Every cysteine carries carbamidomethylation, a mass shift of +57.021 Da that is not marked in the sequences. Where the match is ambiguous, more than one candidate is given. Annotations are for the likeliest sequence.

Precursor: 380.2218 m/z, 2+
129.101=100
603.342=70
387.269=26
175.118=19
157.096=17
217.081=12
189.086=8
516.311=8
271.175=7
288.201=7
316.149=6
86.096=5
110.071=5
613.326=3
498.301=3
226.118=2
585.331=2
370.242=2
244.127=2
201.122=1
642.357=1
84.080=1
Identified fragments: y1 +R at 175.12 | y2 +L at 288.20 | y3 +V at 387.27 | y4 +E at 516.31 | y5 +S at 603.34 | b2 +GV at 157.10 | b3 +S at 244.13 | y2-NH3 at 271.18 | y3-NH3 at 370.24 | y4-H2O at 498.30 | b3-H2O at 226.12 | a2 at 129.10 | int SE-CO at 189.09 | int SE at 217.08 | int VSE at 316.15 | immonium L/I at 86.10
Best hit: GVSEVLR - 98%
Chemical formula: C32H58N10O11; Mass error: +0.5 ppm; Bonds covered: 5 of 6; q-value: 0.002; Source protein: Short chain dehydrogenase (MSMEG_1011, A0QR74); Species: Mycolicibacterium smegmatis; Precursor neutral mass: 758.429 Da

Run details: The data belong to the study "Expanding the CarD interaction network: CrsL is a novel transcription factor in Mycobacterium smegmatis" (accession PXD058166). The sample was taken from Mycolicibacterium smegmatis. Recorded for this sample: material: cells; genotype: CarD-FLAG; treatment: anhydrotetracycline induction; dose: 1 ng/mL anhydrotetracycline; time: stationary phase (24 h); medium: Middlebrook 7H9 with 0.2% glycerol and 0.05% Tween 80; extract: anti-FLAG immunoprecipitation eluate. The protease used was trypsin. Fragmentation was carried out by HCD, with Orbitrap Fusion Lumos as the instrument.